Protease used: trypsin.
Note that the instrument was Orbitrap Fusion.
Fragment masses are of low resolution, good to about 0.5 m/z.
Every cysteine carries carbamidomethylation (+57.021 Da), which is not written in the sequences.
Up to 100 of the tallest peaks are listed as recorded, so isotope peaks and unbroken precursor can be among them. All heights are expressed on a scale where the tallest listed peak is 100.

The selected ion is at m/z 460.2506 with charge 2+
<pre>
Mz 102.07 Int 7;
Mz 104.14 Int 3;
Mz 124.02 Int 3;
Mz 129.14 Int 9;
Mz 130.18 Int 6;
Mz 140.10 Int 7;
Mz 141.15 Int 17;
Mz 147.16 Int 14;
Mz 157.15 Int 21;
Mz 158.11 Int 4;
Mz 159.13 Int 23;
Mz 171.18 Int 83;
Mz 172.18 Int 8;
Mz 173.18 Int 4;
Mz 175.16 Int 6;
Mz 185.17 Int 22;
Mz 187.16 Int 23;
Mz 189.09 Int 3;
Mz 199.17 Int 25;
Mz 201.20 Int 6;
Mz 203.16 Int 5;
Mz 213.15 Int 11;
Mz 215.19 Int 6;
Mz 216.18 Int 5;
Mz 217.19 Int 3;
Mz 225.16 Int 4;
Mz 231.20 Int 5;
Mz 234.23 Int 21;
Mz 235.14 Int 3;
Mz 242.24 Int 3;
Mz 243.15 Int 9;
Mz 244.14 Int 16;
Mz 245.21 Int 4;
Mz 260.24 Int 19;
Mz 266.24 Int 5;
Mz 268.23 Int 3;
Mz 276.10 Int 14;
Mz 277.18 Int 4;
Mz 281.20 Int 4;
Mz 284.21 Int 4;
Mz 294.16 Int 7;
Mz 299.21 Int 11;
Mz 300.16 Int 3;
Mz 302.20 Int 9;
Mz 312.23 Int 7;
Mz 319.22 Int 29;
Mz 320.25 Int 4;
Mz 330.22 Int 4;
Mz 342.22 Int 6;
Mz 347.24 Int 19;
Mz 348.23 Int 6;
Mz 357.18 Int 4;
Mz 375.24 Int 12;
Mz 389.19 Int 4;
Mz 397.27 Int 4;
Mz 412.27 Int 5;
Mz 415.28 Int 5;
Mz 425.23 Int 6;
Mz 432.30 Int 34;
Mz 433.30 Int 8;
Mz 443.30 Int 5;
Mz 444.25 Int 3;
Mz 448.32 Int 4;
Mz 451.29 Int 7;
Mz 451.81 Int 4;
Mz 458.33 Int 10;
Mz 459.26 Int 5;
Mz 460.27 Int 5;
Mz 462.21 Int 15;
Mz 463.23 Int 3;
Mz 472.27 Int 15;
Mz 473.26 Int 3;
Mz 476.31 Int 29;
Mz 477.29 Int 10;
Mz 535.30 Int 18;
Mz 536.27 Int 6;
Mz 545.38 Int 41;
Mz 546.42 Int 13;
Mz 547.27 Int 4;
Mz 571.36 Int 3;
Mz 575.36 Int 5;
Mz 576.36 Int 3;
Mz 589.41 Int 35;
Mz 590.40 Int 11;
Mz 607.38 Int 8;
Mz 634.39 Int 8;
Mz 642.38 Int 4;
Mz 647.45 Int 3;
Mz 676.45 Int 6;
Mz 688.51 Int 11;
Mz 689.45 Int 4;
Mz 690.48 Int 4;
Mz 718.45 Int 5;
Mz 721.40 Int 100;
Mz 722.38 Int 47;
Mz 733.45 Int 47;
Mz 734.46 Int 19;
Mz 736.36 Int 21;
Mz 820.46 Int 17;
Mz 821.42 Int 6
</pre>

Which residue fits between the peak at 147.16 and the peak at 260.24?
The difference is 113.08, which corresponds to leucine or isoleucine (L/I), residue mass 113.08.

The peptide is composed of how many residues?
8 residues.

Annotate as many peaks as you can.
147.16 [y1 +K], 260.24 [y2 +L], 375.24 [y3 +D], 535.30 [y4 +C], 634.39 [y5 +V], 721.40 [y6 +S], 820.46 [y7 +V], 199.17 [b2 +VV], 545.38 [b5 +SVC], 129.14 [y1-H2O], 242.24 [y2-H2O], 642.38 [b6-H2O], 171.18 [a2], 536.27 [y4 13C], 546.42 [b5 13C], 722.38 [y6 13C], 821.42 [y7 13C]

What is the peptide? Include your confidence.
#1 VVSVCDLK (99%)

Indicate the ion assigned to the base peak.
m/z 721.40 is labelled y6, which refers to the last 6 residues (SVCDLK), charge 1+.